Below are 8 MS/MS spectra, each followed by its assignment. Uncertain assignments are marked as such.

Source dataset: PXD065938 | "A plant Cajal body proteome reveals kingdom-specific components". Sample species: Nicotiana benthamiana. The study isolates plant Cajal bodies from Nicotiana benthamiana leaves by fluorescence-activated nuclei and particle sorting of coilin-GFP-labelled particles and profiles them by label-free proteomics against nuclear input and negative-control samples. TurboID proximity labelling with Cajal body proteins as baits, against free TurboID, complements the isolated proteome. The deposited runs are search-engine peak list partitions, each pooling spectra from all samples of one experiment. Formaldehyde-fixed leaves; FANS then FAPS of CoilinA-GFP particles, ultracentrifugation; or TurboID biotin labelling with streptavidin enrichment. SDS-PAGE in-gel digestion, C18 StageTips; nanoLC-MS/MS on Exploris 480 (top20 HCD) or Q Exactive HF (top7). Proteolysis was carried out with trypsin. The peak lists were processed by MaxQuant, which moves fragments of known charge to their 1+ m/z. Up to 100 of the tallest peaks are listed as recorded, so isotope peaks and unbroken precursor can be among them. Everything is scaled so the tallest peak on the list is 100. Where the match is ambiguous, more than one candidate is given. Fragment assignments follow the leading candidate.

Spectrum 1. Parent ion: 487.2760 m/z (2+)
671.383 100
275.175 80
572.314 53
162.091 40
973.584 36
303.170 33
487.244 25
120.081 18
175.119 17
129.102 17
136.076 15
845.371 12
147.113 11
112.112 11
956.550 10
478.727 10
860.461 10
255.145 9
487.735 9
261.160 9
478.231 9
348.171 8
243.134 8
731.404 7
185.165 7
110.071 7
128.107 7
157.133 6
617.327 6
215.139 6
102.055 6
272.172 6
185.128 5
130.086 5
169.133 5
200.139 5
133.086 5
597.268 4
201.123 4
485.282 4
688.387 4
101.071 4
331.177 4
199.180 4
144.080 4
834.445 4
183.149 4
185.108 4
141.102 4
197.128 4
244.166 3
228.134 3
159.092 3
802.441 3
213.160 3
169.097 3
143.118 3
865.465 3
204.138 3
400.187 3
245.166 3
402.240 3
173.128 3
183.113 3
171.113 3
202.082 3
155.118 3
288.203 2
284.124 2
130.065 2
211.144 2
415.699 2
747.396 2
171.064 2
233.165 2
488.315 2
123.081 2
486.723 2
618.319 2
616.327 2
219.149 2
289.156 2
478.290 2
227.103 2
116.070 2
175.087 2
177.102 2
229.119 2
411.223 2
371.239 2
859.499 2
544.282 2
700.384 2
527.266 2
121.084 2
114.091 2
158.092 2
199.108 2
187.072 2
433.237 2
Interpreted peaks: a1+ (112.112) | imm. Y (136.076) | y1-NH3+ (158.092) | VP-CO internal (169.133) | y1+ (175.119) | VP internal (197.128) | SN internal (202.082) | y2-NH3+ (255.145) | y2+ (272.172) | a2+ (275.175) | b2+ (303.170) | y3+ (371.239) | b3+ (402.240) | y4+ (485.282) | y5+ (572.314) | y6+ (671.383) | y7+ (834.445)
Possible peptides: {"[Delta:H(2)C(2)]-IYVSNVPR": 0.75, "anything else": 0.25}

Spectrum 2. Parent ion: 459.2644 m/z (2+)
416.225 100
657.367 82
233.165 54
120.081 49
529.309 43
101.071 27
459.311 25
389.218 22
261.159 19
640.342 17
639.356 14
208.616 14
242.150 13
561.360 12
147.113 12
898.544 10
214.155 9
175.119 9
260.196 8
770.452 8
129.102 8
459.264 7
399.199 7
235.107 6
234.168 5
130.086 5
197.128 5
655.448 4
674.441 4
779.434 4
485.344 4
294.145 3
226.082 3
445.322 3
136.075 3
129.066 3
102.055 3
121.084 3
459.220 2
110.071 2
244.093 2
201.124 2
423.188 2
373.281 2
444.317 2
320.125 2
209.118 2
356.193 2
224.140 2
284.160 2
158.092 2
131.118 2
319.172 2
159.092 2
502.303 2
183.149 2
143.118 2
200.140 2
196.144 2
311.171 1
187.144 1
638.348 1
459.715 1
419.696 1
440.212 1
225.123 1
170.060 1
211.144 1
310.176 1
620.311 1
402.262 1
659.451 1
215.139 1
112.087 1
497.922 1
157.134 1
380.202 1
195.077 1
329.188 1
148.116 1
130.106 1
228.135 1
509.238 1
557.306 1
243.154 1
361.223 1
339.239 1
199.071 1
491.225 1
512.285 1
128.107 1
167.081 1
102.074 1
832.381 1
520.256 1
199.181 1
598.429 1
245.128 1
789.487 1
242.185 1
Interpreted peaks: imm. Q (101.071) | imm. Q 13C (102.074) | imm. R-NH3 (112.087) | imm. F (120.081) | imm. F 13C (121.084) | y1-NH3+ (158.092) | y1+ (175.119) | IP-CO internal (183.149) | y4++ (208.616) | y4++ 13C (209.118) | IP internal (211.144) | LQ-CO internal (214.155) | a2+ (233.165) | a2+ 13C (234.168) | LQ internal (242.150) | LQ internal 13C (243.154) | b2+ (261.159) | y3+ (319.172) | y6++ (329.188) | a3+ (361.223) | b3+ (389.218) | y4-NH3+ (399.199) | y4+ (416.225) | prec++ (459.264) | b4+ (502.303) | y5-NH3+ (512.285) | y5+ (529.309) | y6-H2O+ (639.356) | y6-NH3+ (640.342) | y6+ (657.367) | y7+ (770.452)
Possible peptides: {"FLQIPSGR": 0.99}
Calculated mass: 916.5131 Da
Precursor error: +1.3 ppm
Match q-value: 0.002

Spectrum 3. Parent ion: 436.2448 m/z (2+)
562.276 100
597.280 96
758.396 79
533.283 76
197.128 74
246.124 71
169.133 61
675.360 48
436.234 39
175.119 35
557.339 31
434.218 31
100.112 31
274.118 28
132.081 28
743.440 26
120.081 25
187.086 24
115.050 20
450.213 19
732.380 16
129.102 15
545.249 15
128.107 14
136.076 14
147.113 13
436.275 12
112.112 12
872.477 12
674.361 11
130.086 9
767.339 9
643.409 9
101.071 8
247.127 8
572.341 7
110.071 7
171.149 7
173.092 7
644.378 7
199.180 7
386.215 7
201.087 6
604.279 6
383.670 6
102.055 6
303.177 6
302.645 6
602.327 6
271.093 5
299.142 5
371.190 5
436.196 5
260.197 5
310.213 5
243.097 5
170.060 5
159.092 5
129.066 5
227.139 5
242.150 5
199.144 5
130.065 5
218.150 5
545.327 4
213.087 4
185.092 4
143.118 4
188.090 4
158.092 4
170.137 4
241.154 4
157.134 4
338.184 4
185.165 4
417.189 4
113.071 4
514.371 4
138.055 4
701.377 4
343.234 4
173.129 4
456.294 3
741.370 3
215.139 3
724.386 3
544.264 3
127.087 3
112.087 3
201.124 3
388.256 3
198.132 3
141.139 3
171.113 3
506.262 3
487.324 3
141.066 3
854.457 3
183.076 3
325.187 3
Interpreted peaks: imm. Q (101.071) | imm. R-NH3 (112.087) | a1+ (112.112) | y1-NH3+ (158.092) | a2+ (169.133) | a2+ 13C (170.137) | y1+ (175.119) | b2+ (197.128) | b2+ 13C (198.132) | b3+ (310.213) | y5++ (338.184) | y3-NH3+ (417.189) | y3+ (434.218) | y4-H2O+ (544.264) | y4-NH3+ (545.249) | y4+ (562.276) | y5+ (675.360) | y6+ (732.380)
Possible peptides: {"[Delta:H(2)C(2)]-LGLQC[Carbamidomethyl]VR": 0.45, "anything else": 0.55}

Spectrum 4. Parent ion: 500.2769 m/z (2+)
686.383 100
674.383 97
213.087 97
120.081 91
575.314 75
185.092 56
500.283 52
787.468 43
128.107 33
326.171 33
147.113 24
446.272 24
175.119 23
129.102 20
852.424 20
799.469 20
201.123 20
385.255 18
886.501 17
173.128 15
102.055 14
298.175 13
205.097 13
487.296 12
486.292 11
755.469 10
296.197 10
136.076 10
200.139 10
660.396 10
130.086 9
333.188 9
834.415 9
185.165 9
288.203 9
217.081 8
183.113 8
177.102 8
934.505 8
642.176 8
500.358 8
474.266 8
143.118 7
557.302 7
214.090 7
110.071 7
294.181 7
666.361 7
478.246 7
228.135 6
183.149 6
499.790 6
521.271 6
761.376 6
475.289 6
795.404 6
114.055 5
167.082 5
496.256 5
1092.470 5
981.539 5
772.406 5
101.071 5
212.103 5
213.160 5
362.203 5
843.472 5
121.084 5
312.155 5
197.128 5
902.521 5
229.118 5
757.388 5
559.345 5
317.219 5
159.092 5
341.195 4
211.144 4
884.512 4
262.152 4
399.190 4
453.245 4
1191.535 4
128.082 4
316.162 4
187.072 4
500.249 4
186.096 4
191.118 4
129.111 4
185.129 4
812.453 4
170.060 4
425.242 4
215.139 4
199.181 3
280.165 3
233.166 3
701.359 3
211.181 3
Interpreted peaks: imm. E (102.055) | a1+ (114.055) | y1+ (175.119) | a2+ (185.092) | a2+ 13C (186.096) | b2+ (213.087) | b2+ 13C (214.090) | y2+ (262.152) | a3+ (298.175) | y3-NH3+ (316.162) | b3+ (326.171) | y3+ (333.188) | b4+ (425.242) | y4+ (446.272) | y5-H2O+ (557.302) | y5+ (575.314) | y6+ (674.383) | y7+ (787.468)
Possible peptides: {"[Delta:H(2)C(2)]-DALVEIASR": 0.80, "anything else": 0.20}

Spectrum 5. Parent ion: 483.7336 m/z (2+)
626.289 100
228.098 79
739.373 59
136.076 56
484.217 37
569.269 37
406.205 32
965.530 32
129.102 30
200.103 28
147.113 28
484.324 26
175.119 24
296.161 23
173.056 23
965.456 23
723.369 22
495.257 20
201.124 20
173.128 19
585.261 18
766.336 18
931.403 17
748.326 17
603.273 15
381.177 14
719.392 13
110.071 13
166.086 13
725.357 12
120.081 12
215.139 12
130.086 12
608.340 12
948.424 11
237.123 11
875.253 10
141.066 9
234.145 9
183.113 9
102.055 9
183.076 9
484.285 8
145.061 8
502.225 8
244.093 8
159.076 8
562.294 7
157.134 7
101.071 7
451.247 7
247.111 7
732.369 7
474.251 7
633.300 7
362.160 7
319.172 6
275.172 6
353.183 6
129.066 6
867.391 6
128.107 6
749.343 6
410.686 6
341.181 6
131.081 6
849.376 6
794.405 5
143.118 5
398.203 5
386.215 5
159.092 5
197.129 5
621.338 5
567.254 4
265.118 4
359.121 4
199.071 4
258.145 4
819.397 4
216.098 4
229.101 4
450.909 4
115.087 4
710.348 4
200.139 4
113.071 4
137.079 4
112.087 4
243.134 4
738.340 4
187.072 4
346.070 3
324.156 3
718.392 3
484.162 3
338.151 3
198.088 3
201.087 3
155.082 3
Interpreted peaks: imm. R-NH3 (112.087) | imm. Y (136.076) | imm. Y 13C (137.079) | y1+ (175.119) | a2+ (200.103) | b2+ (228.098) | b2+ 13C (229.101) | y3+ (319.172) | b3-NH3+ (324.156) | b3+ (341.181) | b4-NH3+ (381.177) | b4+ (398.203) | y4+ (406.205) | y5+ (569.269) | y6+ (626.289) | y7+ (739.373)
Possible peptides: {"[Delta:H(2)C(2)]-SNLGYSGSR": 0.70, "DGADIGYGAK": 0.05, "anything else": 0.25}
The evidence is split between these peptides.

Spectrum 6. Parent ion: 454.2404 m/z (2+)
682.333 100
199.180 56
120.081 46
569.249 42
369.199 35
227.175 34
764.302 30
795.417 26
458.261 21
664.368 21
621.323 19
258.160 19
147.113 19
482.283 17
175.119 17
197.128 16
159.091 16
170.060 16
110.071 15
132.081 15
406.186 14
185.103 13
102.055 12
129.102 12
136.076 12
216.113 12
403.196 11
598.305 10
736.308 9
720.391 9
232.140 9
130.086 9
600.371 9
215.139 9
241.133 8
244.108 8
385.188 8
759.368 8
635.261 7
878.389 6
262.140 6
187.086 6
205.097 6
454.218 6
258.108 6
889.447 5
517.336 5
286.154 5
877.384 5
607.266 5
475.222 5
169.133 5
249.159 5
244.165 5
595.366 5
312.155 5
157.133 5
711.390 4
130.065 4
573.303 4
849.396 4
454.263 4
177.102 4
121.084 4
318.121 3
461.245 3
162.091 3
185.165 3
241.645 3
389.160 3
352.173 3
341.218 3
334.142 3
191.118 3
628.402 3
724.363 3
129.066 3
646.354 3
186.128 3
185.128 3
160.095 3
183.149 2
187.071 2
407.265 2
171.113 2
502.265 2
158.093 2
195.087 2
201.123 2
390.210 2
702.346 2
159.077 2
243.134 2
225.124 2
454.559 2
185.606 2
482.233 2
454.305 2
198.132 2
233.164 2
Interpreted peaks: y1-H2O+ (129.102) | y1-NH3+ (130.086) | imm. Y (136.076) | y1+ (147.113) | imm. W (159.091) | imm. W 13C (160.095) | a2+ (258.160) | y2+ (262.140) | b2+ (286.154) | y4+ (458.261) | y5+ (621.323) | y6+ (720.391)
Possible peptides: {"WVYPVDK via the M+1 peak": 0.85, "anything else": 0.15}
Calculated mass: 905.4647 Da
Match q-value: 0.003

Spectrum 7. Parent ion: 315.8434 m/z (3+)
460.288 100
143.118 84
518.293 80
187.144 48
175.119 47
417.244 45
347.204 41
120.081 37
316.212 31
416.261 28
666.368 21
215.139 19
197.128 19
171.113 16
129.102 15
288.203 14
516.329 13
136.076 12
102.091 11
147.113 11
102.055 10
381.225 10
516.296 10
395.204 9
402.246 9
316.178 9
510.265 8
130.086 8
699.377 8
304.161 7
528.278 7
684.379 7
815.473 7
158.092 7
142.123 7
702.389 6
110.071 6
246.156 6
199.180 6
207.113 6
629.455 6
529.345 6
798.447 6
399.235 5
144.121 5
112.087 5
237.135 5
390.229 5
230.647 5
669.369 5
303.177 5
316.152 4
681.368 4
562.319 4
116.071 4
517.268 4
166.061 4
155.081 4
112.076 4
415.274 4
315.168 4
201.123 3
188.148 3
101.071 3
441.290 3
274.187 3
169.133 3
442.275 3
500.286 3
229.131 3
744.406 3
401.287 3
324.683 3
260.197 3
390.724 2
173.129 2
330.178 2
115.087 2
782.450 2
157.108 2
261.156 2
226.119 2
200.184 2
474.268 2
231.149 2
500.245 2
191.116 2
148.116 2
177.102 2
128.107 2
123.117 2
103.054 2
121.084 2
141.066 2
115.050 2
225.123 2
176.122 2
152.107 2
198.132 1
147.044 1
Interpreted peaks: a1+ (102.055) | imm. R-NH3 (112.087) | y1-H2O+ (157.108) | y1-NH3+ (158.092) | y1+ (175.119) | y1+ 13C (176.122) | b3-H2O++ (191.116) | a2+ (215.139) | b2-H2O+ (225.123) | y2+ (288.203) | b3-H2O+ (381.225) | b3+ (399.235) | y3+ (417.244) | a4+ (500.286) | b4-H2O+ (510.265) | b4+ (528.278) | y5-H2O+ (684.379) | y5+ (702.389) | y6-NH3+ (798.447) | y6+ (815.473)
Possible peptides: {"ELREEIR via the M+1 peak": 0.90}
Calculated mass: 943.5087 Da
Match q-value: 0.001

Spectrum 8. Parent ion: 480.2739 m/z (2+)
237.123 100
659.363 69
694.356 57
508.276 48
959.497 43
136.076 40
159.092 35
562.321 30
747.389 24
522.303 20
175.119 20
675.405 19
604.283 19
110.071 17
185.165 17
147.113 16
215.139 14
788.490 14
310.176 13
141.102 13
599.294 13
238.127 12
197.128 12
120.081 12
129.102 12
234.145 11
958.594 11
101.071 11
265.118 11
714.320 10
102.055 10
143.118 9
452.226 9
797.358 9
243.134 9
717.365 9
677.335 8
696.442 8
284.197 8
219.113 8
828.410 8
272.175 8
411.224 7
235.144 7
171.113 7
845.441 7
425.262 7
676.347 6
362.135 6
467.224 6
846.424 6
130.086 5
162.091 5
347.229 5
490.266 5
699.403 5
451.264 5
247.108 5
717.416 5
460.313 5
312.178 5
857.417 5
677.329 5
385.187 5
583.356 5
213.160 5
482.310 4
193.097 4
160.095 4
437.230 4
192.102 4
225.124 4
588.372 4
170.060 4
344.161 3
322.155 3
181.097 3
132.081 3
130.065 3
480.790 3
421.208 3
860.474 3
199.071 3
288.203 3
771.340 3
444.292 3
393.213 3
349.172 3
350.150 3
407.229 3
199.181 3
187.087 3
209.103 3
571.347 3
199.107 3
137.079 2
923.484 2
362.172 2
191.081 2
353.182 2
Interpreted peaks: imm. H (110.071) | imm. Y (136.076) | imm. Y 13C (137.079) | imm. W (159.092) | imm. W 13C (160.095) | y1+ (175.119) | a2+ (272.175) | y2+ (288.203) | b3+ (437.230) | y3+ (451.264) | y4+ (522.303) | y5+ (659.363) | y6-NH3+ (828.410) | y6+ (845.441)
Possible peptides: {"LWHAYLR via the M+1 peak": 0.90}
Calculated mass: 957.5185 Da
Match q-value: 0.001
Likely also present: ELEQLLSK (2+, m/z 480.27): y1+ (147.113) | y2+ (234.145) | b2+ (243.134) | y3+ (347.229) | y4+ (460.313) | y5+ (588.372) | y6+ (717.416)